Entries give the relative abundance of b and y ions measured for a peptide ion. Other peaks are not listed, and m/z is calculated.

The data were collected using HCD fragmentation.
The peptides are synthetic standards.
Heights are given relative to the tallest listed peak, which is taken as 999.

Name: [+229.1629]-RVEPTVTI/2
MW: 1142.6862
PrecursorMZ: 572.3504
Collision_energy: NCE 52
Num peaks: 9
132.102 758 y1
233.150 534 y2
356.221 999 b4++
386.271 965 b1
406.745 293 b5++
485.340 189 b2
614.382 671 b3
711.435 138 b4
812.483 224 b5

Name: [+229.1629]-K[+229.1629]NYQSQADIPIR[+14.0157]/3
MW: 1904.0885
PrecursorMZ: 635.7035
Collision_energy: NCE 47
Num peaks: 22
189.135 999 y1
294.218 120 b1++
302.219 30 y2
351.239 240 b2++
399.271 260 y3
432.771 150 b3++
496.800 210 b4++
512.355 589 y4
540.316 110 b5++
587.428 40 b1
604.345 100 b6++
627.382 30 y5
639.864 40 b7++
697.377 230 b8++
701.471 40 b2
826.478 20 y7
864.534 20 b3
913.510 30 y8
992.593 10 b4
1204.632 10 y10
1318.675 10 y11
1393.748 10 b8

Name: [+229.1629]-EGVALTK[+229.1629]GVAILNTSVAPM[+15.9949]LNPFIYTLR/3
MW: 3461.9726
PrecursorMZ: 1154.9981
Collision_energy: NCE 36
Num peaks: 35
175.119 64 y1
359.213 129 b1
389.251 54 y3
416.234 54 b2
515.303 129 b3
552.314 129 y4
579.368 118 b7++
586.340 129 b4
607.879 204 b8++
657.413 408 b9++
665.398 54 y5
690.871 54 y11++
692.932 999 b10++
699.424 97 b5
749.474 924 b11++
800.472 86 b6
806.016 526 b12++
863.037 677 b13++
909.519 473 y7
913.561 322 b14++
957.077 516 b15++
1006.611 322 b16++
1023.562 269 y8
1042.130 505 b17++
1090.656 344 b18++
1136.646 204 y9
1157.729 86 b7
1214.751 64 b8
1313.819 129 b9
1380.734 279 y11
1384.856 161 b10
1451.771 150 y12
1497.940 129 b11
1550.840 43 y13
1637.872 54 y14

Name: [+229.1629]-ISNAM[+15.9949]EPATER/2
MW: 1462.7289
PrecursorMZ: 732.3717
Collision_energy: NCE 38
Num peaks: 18
175.119 699 y1
304.162 100 y2
343.254 559 b1
405.209 60 y3
430.286 180 b2
476.246 20 y4
544.329 210 b3
573.299 999 y5
615.366 280 b4
702.342 120 y6
762.402 60 b5
849.377 10 y7
891.444 150 b6
920.414 10 y8
1034.457 10 y9
1059.534 20 b8
1121.489 70 y10
1289.625 20 b10

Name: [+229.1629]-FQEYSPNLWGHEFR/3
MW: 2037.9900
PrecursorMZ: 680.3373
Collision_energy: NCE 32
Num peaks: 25
175.119 210 y1
294.648 130 y4++
322.187 280 y2
323.159 90 y5++
377.239 140 b1
416.198 120 y6++
451.230 140 y3
472.741 70 y7++
505.297 210 b2
529.762 30 y8++
578.288 260 y9++
588.289 180 y4
621.804 40 y10++
634.340 809 b3
645.310 989 y5
797.403 519 b4
831.390 849 y6
884.435 999 b5
944.474 240 y7
1058.517 180 y8
1095.531 420 b7
1155.569 280 y9
1208.615 180 b8
1242.601 60 y10
1451.716 30 b10

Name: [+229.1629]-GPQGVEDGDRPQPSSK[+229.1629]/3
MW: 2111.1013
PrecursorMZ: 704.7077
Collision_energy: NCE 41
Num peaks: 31
287.192 330 b1
324.200 30 y4++
376.276 140 y1
384.244 30 b2
436.756 20 y6++
463.308 130 y2
512.303 190 b3
514.806 509 y7++
550.340 140 y3
569.324 300 b4
600.830 999 y9++
620.810 150 b10++
647.393 959 y4
658.344 140 y10++
668.393 220 b5
722.865 50 y11++
733.365 60 b12++
772.399 30 y12++
775.451 30 y5
797.435 210 b6
800.910 140 y13++
864.939 20 y14++
868.924 30 b15++
872.504 430 y6
912.462 559 b7
913.466 330 y15++
969.484 250 b8
1028.605 30 y7
1084.511 260 b9
1200.653 50 y9
1444.723 60 y11

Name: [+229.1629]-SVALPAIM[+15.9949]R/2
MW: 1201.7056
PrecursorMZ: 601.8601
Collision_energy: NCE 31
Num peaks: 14
175.119 400 y1
317.202 270 b1
322.154 10 y2
416.271 220 b2
487.308 410 b3
600.392 999 b4
603.328 130 y5
697.445 30 b5
716.412 30 y6
768.482 430 b6
787.449 70 y7
881.566 190 b7
886.518 50 y8
1028.601 40 b8

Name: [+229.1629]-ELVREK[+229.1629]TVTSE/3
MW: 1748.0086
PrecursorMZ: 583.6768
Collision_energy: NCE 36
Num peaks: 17
148.060 476 y1
235.092 999 y2
336.140 333 y3
359.213 476 b1
364.237 285 b4++
428.758 143 b5++
472.297 809 b2
571.365 476 b3
607.387 95 b6++
639.367 238 y9++
657.911 143 b7++
695.909 476 y10++
707.445 143 b8++
757.969 190 b9++
801.485 143 b10++
893.514 143 y6
1022.557 95 y7

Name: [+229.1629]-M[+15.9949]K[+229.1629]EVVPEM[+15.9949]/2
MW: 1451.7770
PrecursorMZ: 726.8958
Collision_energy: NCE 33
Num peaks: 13
166.053 120 y1
295.096 60 y2
377.206 20 b1
392.149 999 y3
481.791 290 b4++
491.217 70 y4
531.325 869 b5++
579.852 40 b6++
644.373 220 b7++
863.506 30 b3
962.575 110 b4
1061.643 380 b5
1287.738 10 b7

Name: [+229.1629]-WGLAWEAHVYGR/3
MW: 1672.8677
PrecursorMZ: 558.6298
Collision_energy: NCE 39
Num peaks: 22
175.119 240 y1
232.140 100 y2
316.169 420 y5++
351.688 120 y6++
395.204 569 y3
416.250 110 b1
473.271 340 b2
494.272 819 y4
509.249 30 y8++
544.767 20 y9++
586.355 629 b3
590.809 50 b8++
631.331 450 y5
657.392 999 b4
702.368 410 y6
831.411 220 y7
843.471 280 b5
972.514 200 b6
1017.490 70 y8
1043.551 110 b7
1088.527 30 y9
1258.633 20 y11